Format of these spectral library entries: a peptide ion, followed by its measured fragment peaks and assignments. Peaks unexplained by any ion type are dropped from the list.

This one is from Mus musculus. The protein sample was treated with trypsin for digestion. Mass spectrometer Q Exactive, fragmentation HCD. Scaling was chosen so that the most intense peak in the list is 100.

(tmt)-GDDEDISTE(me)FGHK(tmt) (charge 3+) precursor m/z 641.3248
110.072 / 26 imm H | 120.081 / 25 imm F
167.093 / 6 GH-CO internal | 195.088 / 7 GH internal
201.124 / 4 IS internal | 230.170 / 77 intact tag
257.171 / 33 y2++ | 285.682 / 14 y3++
359.216 / 7 y4++ | 376.276 / 95 y1
402.219 / 9 b2 | 421.739 / 6 y5-H2O++
513.335 / 20 y2 | 517.246 / 27 b3
570.357 / 35 y3 | 646.289 / 15 b4
717.425 / 22 y4 | 761.315 / 100 b5
860.483 / 5 y5 | 874.399 / 13 b6
943.423 / 11 b7-H2O | 1044.468 / 12 b8-H2O
1062.479 / 5 b8
Assignment confidence: highly likely

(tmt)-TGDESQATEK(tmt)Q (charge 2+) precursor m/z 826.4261
230.170 / 100 intact tag | 303.224 / 5 a1
331.218 / 20 b1 | 388.240 / 11 b2
487.308 / 4 y2-NH3 | 503.267 / 84 b3
504.331 / 41 y2 | 604.316 / 10 a4
632.310 / 25 b4 | 633.377 / 11 y3
719.342 / 4 b5 | 734.425 / 19 y4
753.396 / 12 b10++ | 817.427 / 4 parent-H2O++
817.923 / 12 parent-NH3++ | 819.404 / 5 a6
847.402 / 23 b6 | 918.433 / 6 b7
1019.480 / 6 b8 | 1020.558 / 4 y7
1148.524 / 14 b9 | 1149.600 / 6 y8
Assignment confidence: highly likely